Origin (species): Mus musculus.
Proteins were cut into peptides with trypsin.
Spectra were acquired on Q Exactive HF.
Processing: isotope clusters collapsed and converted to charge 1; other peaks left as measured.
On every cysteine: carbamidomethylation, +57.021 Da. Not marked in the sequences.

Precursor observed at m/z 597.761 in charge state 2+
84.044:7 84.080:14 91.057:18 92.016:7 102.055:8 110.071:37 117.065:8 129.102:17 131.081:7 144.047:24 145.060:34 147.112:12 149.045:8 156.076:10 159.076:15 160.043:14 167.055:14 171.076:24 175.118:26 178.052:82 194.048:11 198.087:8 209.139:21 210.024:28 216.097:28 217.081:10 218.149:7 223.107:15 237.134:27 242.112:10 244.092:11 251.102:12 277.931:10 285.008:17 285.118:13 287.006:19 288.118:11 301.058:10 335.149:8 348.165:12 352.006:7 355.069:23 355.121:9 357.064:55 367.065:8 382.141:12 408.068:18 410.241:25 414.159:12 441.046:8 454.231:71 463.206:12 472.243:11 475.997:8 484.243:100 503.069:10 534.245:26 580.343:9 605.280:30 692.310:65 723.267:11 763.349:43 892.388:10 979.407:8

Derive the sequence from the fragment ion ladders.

With a charge of 2+, the precursor at m/z 597.761 amounts to 1193.507 Da as a neutral molecule.

We read the y series from the C-terminus, starting from water plus a proton (19.018):
y1 175.118: +156.100 = R
y2 335.149: +160.031 = C(+57.02)
y3 463.206: +128.057 = Q
y4 534.245: +71.039 = A
y5 605.280: +71.035 = A
y6 692.310: +87.030 = S
y7 763.349: +71.039 = A
y8 892.388: +129.039 = E
From: last y ion; to: whole peptide (MH+); difference: 302.13 = a gap, not read here

In the b series, reading runs from the N-terminus and begins at a proton (1.007):
b2 145.060: +144.053 = possibly G + S
b3 216.097: +71.037 = A

The complement of y 892.388 lies 87.04 from b 216.097: S

The steps fix [144.053 Da]ASEASAAQCR, where a mass stands for residues that they leave open.

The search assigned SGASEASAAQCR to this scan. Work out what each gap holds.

- SG: calculated 144.053, observed 144.053
The peptide's calculated mass is 1193.509 Da.

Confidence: 99%
Fragment matches:
692.310 y6
763.349 y7
145.060 b2
605.280 y5
216.097 b3
175.118 y1
534.245 y4
285.118 b4-H2O
463.206 y3
414.159 b5-H2O
288.118 internal ASE
892.388 y8
335.149 y2
198.087 b3-H2O
102.055 imm. E
117.065 a2
84.044 imm. E-H2O